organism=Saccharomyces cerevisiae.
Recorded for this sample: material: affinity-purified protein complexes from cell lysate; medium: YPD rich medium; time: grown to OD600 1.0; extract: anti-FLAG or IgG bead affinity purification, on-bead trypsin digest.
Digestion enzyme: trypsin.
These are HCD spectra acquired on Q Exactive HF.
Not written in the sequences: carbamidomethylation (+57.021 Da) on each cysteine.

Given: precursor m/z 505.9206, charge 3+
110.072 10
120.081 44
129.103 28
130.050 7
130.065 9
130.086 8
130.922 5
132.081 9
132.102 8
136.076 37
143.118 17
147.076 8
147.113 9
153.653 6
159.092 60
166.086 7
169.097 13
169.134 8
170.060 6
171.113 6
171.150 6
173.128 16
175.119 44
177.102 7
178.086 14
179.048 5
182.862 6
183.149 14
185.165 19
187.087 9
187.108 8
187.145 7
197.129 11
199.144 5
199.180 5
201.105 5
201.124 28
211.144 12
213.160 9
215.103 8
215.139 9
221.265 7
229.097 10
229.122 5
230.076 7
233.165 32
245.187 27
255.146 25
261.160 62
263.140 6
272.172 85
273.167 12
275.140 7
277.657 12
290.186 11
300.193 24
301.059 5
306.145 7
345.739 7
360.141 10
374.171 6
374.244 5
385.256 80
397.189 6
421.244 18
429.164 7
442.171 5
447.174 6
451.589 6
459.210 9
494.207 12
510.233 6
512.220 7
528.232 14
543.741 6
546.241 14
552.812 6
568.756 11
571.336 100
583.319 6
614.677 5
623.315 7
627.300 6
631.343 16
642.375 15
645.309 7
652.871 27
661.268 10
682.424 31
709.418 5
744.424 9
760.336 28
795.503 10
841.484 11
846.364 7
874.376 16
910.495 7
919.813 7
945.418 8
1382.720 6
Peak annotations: 175.119 [y1]; 272.172 [y2]; 385.256 [y3]; 571.336 [y4]; 642.375 [y5]; 197.129 [b2]; 459.210 [b4]; 546.241 [b5]; 645.309 [b6]; 760.336 [b7]; 874.376 [b8]; 945.418 [b9]; 255.146 [y2-NH3]; 277.657 [y4-NH3++]; 528.232 [b5-H2O]; 627.300 [b6-H2O]; 169.134 [a2]; 360.141 [internal PMM]; 447.174 [internal PMMS]; 661.268 [internal PMMSVD]; 159.092 [immonium W]
Shortlist:
1. VPMMSVDNAWIPR: 0.50
2. VPMMSVDNAWLPR: 0.50
The sequence fits with Ile and with Leu.